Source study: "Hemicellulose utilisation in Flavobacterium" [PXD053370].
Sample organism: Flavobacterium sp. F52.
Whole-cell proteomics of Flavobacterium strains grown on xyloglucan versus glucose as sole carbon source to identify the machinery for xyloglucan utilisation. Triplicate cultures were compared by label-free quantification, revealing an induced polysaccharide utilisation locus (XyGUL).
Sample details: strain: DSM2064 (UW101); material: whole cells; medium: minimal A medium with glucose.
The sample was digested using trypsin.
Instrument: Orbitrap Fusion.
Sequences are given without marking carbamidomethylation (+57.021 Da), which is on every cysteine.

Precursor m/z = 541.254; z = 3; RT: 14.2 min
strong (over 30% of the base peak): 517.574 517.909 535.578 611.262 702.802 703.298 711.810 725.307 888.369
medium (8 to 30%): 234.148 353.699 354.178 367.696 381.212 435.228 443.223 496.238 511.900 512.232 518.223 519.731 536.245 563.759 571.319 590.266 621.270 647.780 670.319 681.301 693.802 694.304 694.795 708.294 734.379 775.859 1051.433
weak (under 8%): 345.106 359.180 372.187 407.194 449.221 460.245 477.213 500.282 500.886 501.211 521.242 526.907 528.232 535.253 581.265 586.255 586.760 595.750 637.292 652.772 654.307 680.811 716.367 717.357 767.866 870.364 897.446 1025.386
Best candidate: AKQDKYYNDDFSK
Probability correct: 0.99
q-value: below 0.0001
Annotation:
359.18,b6-NH3²⁺
367.70,b6²⁺
372.19,internal KQD
381.21,y3
443.22,b4
449.22,b7²⁺
496.24,y4
500.28,internal KQDK
517.57,y12³⁺
517.91,y12³⁺ iso1
535.25,p-H2O³⁺
535.58,p-NH3³⁺
563.76,b9²⁺
571.32,b5
581.27,y9-H2O²⁺
590.27,y9²⁺
611.26,y5
621.27,b10²⁺
647.78,y10²⁺
702.80,y11-H2O²⁺
703.30,y11-NH3²⁺
711.81,y11²⁺
716.37,b6-H2O
717.36,b6-NH3
725.31,y6
734.38,b6
775.86,y12²⁺
870.36,y7-H2O
888.37,y7
897.45,b7
1051.43,y8